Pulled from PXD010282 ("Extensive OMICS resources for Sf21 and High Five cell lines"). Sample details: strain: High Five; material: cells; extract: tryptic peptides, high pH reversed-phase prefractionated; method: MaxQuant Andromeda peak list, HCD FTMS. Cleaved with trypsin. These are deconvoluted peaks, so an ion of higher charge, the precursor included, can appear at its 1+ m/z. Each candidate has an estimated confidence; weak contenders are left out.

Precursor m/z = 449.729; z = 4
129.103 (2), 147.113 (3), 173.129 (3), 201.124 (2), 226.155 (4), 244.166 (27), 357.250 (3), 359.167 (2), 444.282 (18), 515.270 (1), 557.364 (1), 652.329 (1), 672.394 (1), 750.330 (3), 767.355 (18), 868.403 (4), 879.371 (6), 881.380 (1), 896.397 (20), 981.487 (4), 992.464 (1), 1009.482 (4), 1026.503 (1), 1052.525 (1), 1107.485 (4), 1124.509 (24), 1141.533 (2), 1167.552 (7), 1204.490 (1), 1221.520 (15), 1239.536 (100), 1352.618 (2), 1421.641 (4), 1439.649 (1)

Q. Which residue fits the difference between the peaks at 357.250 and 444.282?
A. The distance between the peaks is 87.032, which fits the residue mass of serine (S), 87.032.

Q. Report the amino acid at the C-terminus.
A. The residue is lysine (K).

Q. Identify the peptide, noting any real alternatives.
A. SRDRHDEIDDISLPK
Match probability: 99%

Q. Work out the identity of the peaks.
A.
* 147.11 = y1 +K
* 244.17 = y2 +P
* 357.25 = y3 +L
* 444.28 = y4 +S
* 557.36 = y5 +I
* 672.39 = y6 +D
* 359.17 = b3 +SRD
* 515.27 = b4 +R
* 652.33 = b5 +H
* 767.36 = b6 +D
* 896.40 = b7 +E
* 1009.48 = b8 +I
* 1124.51 = b9 +D
* 1239.54 = b10 +D
* 1352.62 = b11 +I
* 1439.65 = b12 +S
* 129.10 = y1-H2O
* 226.16 = y2-H2O
* 750.33 = b6-NH3
* 879.37 = b7-NH3
* 992.46 = b8-NH3
* 1107.49 = b9-NH3
* 1221.52 = b10-H2O
* 1421.64 = b12-H2O
* 868.40 = a7
* 981.49 = a8
* 173.13 = int IS-CO
* 201.12 = int IS